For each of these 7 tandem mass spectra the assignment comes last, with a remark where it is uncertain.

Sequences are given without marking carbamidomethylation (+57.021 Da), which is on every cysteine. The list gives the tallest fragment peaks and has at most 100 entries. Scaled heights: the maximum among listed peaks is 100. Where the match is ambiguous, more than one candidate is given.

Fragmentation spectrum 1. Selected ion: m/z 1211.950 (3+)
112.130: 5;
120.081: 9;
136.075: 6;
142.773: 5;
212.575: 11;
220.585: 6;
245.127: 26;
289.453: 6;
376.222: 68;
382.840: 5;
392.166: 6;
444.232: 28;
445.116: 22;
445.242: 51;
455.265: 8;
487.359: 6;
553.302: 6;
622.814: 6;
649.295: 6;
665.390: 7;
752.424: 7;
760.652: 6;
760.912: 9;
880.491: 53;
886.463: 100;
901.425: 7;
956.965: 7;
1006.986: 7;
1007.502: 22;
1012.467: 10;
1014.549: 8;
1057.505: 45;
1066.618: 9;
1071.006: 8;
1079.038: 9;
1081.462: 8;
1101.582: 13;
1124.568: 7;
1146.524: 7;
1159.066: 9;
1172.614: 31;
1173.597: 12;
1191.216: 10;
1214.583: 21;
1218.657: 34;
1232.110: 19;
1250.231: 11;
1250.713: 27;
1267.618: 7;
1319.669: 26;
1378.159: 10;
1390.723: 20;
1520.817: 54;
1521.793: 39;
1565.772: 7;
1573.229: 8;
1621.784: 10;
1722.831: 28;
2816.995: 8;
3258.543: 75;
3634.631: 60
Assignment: LGQRPLSQPAGISTNPFM[+15.9949]TGSSAFASKPPTTNPFL
Assignment confidence: very likely, 90%
Runners-up: n/a
Elemental formula: C162H253N43O50S | Matched intensity: 51%
Fragment matches: 376.22 -> y3 +PFL, 886.46 -> y8, 1014.55 -> y9 +K, 1101.58 -> y10 +S, 1172.61 -> y11 +A, 1319.67 -> y12 +F, 1390.72 -> y13 +A, 1621.78 -> y16 +GSS, 1722.83 -> y17 +T, 1057.51 -> y20(2+) +PFM[+15.9949], 455.27 -> b4, 665.39 -> b6 +PL, 752.42 -> b7 +S, 880.49 -> b8 +Q, 553.30 -> b11(2+) +PAG, 1520.82 -> b15, 760.91 -> b15(2+), 1006.99 -> b19(2+), 1079.04 -> b21(2+) +GS, 3258.54 -> b32, 120.08 -> imm F

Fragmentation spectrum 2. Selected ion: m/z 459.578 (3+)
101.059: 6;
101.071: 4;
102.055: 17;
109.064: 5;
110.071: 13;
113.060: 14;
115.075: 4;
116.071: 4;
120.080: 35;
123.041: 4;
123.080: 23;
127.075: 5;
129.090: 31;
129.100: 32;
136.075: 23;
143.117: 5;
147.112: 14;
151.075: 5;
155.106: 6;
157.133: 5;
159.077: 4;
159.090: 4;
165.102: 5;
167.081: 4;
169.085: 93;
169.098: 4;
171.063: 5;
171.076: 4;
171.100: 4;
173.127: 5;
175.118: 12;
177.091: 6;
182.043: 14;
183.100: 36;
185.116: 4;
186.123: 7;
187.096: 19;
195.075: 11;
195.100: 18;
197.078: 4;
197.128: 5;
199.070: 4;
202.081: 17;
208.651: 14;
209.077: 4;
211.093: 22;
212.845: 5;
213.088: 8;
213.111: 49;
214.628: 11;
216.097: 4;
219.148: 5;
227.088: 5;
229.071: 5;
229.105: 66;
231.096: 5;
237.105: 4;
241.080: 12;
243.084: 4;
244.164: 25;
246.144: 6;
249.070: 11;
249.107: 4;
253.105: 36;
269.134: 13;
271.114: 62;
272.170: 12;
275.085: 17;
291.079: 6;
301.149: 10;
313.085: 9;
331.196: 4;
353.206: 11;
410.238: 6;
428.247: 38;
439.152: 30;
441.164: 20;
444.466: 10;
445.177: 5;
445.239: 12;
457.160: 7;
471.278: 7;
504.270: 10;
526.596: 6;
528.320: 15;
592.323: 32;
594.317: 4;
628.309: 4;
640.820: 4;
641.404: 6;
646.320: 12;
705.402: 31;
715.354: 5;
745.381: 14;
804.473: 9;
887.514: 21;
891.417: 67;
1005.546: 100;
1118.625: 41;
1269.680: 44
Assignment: EELSNVLAAM[+15.9949]RK
Assignment confidence: near certain, 99%
Runners-up: n/a
Elemental formula: C57H101N17O20S | Matched intensity: 21%
Fragment matches: 147.11 -> y1 +K, 592.32 -> y5, 705.40 -> y6 +L, 353.21 -> y6(2+), 804.47 -> y7 +V, 1005.55 -> y9 +SN, 1118.63 -> y10 +L, 129.10 -> y1-H2O, 528.32 -> y5-CH4SO, 641.40 -> y6-CH4SO, 241.08 -> b2-H2O, 102.06 -> a1, 231.10 -> a2

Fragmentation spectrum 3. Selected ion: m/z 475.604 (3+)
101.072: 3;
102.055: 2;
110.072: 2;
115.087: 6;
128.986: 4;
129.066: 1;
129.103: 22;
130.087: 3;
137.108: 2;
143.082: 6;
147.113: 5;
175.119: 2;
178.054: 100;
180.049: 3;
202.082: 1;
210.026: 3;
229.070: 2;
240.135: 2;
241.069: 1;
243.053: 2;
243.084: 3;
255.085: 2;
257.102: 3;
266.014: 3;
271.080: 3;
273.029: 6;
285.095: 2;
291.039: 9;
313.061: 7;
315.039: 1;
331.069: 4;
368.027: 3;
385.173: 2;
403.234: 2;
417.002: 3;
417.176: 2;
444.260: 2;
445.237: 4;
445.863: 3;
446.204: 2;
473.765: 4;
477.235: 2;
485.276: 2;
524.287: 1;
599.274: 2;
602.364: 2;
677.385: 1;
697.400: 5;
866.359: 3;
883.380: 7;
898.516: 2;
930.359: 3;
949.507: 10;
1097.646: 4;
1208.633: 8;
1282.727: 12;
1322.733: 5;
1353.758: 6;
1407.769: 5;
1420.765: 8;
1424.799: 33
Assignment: AAGQKAPAQKAAGQK
Assignment confidence: very likely, 90%
Runners-up: n/a
Elemental formula: C60H105N21O19 | Matched intensity: 30%
Fragment matches: 147.11 -> y1 +K, 403.23 -> y4 +AGQ, 602.36 -> y6 +KA, 898.52 -> y9 +PAQ, 485.28 -> y10(2+) +A, 1097.65 -> y11 +K, 1282.73 -> y13 +GQ, 1353.76 -> y14 +A, 677.39 -> y14(2+), 143.08 -> b2 +AA, 129.10 -> y1-H2O, 130.09 -> y1-NH3, 115.09 -> a2, 1424.80 -> parent, 101.07 -> imm Q

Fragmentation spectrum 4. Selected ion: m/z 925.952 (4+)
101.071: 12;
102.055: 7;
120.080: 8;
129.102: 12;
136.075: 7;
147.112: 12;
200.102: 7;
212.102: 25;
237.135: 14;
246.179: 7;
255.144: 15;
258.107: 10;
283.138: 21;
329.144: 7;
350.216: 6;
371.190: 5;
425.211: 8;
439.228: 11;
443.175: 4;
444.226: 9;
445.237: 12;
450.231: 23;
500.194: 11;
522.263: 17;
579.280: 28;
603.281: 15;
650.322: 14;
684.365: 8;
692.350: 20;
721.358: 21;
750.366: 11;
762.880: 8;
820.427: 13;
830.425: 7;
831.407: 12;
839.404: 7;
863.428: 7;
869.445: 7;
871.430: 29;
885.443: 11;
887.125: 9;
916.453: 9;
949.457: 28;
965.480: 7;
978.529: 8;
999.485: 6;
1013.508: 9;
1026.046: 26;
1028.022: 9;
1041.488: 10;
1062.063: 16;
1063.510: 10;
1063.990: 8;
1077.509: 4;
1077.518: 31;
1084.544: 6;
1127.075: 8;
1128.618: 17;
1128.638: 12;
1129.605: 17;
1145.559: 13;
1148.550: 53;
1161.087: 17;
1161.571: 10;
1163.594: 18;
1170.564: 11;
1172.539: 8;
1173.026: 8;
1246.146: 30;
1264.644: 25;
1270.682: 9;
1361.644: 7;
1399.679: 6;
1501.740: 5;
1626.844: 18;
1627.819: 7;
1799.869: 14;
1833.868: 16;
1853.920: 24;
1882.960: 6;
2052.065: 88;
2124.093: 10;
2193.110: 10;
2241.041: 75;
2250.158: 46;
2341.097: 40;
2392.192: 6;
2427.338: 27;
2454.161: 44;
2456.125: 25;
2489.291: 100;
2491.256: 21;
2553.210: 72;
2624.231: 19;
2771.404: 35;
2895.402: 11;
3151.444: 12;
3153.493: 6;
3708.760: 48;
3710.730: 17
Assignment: VHIEFTEGEDKITLEGPTEDVNVAQEQIEGM[+15.9949]VK
Assignment confidence: near certain, 99%
Runners-up: n/a
Elemental formula: C159H254N40O59S | Matched intensity: 34%
Fragment matches: 147.11 -> y1 +K, 246.18 -> y2 +V, 450.23 -> y4 +GM[+15.9949], 579.28 -> y5 +E, 692.35 -> y6 +I, 820.43 -> y7 +Q, 949.46 -> y8 +E, 1077.52 -> y9 +Q, 1148.55 -> y10 +A, 1361.64 -> y12 +NV, 887.13 -> y24(3+), 237.14 -> b2 +VH, 350.22 -> b3 +I, 750.37 -> b13(2+), 871.43 -> b15(2+) +LE, 1063.51 -> b19(2+), 2241.04 -> b20 +D, 1170.56 -> b21(2+) +V, 2454.16 -> b22 +N, 2553.21 -> b23 +V, 2624.23 -> b24 +A, 1041.49 -> b28(3+), 129.10 -> y1-H2O, 1161.57 -> b21-H2O(2+), 329.14 -> int DVN, 371.19 -> int EQI, 443.18 -> int PTED, 101.07 -> imm Q, 102.06 -> imm E, 120.08 -> imm F

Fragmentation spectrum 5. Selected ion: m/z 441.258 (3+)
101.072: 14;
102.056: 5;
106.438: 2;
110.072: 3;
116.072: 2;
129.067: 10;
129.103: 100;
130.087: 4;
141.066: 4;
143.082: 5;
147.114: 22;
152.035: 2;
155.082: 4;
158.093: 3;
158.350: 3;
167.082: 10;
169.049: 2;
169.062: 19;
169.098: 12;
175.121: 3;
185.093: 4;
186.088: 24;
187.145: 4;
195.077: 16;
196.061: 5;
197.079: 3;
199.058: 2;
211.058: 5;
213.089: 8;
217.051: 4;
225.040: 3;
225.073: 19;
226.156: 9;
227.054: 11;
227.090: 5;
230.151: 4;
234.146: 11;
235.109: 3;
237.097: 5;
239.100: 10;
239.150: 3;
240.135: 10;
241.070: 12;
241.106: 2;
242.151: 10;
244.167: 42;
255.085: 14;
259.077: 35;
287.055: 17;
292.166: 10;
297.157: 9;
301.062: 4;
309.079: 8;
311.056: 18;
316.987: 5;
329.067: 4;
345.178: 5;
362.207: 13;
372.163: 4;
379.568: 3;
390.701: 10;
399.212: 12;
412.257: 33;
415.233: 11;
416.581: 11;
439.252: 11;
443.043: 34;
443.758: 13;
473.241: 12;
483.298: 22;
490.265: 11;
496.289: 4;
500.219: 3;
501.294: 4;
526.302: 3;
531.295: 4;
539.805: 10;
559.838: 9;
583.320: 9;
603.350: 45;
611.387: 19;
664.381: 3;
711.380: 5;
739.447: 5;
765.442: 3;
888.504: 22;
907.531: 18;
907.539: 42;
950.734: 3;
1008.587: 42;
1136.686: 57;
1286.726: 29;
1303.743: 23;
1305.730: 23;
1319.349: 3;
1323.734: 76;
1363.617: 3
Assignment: GQKTPAQKAPAPK
Assignment confidence: near certain, 99%
Runners-up: n/a
Elemental formula: C58H100N18O17 | Matched intensity: 44%
Fragment matches: 147.11 -> y1 +K, 244.17 -> y2 +P, 412.26 -> y4 +PA, 483.30 -> y5 +A, 242.15 -> y5(2+), 611.39 -> y6 +K, 739.45 -> y7 +Q, 907.54 -> y9 +PA, 1008.59 -> y10 +T, 1136.69 -> y11 +K, 379.57 -> y11(3+), 186.09 -> b2 +GQ, 415.23 -> b4 +KT, 583.32 -> b6 +PA, 292.17 -> b6(2+), 711.38 -> b7 +Q, 539.81 -> b11(2+), 129.10 -> y1-H2O, 130.09 -> y1-NH3, 226.16 -> y2-H2O, 496.29 -> y10-NH3(2+), 559.84 -> y11-H2O(2+), 169.06 -> b2-NH3, 297.16 -> b3-NH3, 531.30 -> b11-NH3(2+), 158.09 -> a2, 240.14 -> int APA, 101.07 -> imm Q

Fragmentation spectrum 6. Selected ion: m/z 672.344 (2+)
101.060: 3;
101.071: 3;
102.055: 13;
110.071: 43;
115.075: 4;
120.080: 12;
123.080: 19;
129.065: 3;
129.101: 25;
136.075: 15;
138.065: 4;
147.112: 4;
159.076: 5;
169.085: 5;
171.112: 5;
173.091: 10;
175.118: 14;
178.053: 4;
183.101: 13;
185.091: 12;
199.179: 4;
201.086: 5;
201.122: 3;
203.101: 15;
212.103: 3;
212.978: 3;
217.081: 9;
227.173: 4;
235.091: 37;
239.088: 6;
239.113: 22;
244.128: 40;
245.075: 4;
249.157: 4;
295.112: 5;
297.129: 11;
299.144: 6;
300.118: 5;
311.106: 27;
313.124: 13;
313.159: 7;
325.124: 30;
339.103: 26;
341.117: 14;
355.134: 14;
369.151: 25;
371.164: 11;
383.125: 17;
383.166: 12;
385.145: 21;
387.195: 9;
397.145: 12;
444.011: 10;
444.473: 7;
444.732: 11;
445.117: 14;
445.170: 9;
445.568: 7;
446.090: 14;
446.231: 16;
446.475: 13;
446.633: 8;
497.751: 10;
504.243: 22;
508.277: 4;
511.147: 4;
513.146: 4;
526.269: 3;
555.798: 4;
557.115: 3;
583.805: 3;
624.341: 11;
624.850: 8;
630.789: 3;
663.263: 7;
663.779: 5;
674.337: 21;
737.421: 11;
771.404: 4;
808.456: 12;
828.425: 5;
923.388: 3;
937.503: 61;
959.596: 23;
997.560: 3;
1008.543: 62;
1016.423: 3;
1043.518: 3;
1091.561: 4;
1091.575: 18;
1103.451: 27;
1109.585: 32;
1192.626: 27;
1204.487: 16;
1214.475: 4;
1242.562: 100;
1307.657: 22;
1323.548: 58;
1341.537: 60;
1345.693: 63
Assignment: LIRGPAEAEATTD
Assignment confidence: near certain, 99%
Runners-up: n/a
Elemental formula: C56H94N16O22 | Matched intensity: 20%
Fragment matches: 235.09 -> y2 +TD, 227.17 -> b2 +LI, 737.42 -> b7, 808.46 -> b8 +A, 937.50 -> b9 +E, 1008.54 -> b10 +A, 1109.59 -> b11 +T, 217.08 -> y2-H2O, 1091.58 -> b11-H2O, 1192.63 -> b12-H2O, 199.18 -> a2, 102.06 -> imm E

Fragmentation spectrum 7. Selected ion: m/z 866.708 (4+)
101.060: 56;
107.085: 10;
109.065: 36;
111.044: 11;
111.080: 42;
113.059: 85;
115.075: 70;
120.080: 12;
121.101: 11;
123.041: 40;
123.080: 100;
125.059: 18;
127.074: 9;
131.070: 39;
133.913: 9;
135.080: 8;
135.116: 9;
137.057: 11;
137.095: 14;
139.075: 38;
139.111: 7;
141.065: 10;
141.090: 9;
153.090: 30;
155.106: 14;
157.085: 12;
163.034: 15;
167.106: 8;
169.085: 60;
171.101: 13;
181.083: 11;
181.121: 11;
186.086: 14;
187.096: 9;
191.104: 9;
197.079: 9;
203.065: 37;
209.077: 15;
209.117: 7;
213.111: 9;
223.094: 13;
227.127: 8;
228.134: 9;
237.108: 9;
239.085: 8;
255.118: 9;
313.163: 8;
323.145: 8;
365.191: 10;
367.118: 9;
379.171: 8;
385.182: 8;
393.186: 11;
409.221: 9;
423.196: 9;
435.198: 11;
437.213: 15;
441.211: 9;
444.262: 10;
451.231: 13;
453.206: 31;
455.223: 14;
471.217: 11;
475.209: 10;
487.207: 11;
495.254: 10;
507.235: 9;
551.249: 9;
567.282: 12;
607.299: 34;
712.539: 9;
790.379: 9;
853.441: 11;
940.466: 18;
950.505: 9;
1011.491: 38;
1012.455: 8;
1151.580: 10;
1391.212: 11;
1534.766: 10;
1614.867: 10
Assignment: ANPVANPVTVTAPFIFTSGEVINLASFVSSANTK
Assignment confidence: toss-up, 60%
Runners-up: n/a
Fragment matches: 607.30 -> y6, 853.44 -> y8 +FV, 940.47 -> y9 +S, 1011.49 -> y10 +A, 186.09 -> b2 +AN, 567.28 -> b6, 120.08 -> imm F

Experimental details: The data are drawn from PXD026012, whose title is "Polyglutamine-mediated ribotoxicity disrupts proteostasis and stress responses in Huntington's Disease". Species in the dataset: Homo sapiens and Mus musculus. Digestion was done with trypsin. Where isotope peaks gave a fragment's charge, it was converted to its singly charged m/z.